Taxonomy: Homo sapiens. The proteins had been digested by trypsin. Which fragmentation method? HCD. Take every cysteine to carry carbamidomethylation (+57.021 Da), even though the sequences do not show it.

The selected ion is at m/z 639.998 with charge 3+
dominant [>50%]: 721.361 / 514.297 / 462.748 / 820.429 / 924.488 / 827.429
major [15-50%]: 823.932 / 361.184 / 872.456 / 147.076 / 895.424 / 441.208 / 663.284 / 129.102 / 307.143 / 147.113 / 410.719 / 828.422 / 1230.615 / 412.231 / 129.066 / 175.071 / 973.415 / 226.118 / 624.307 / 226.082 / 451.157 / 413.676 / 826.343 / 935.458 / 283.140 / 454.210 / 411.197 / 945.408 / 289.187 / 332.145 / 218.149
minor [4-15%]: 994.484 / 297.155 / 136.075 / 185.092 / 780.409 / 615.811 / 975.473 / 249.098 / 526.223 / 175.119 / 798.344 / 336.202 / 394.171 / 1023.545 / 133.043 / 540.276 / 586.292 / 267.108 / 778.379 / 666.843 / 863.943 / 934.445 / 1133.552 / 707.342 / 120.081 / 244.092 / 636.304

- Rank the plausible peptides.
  {"SSPSARPPDVPGQQPQAAK": "99%"}

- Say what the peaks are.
  147.113 y1+, 218.149 y2+, 289.187 y3+, 514.297 y5+, 827.429 y8+, 924.488 y9+, 462.748 y9++, 1023.545 y10+, 666.843 y13++, 823.932 y16++, 872.456 y17++, 175.071 b2+, 586.292 b6+, 895.424 b9+, 994.484 b10+, 129.102 y1-H2O+, 863.943 y17-NH3++, 147.076 a2+, 283.140 internal PGQ, 297.155 internal PQA, 411.197 internal PGQQ, 412.231 internal PSAR, 636.304 internal PGQQPQ

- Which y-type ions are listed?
  y1, y2, y3, y5, y8, y9, y10, y13, y16 and y17.

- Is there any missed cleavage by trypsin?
  Zero missed sites.

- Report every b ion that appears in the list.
  b2, b6, b9 and b10.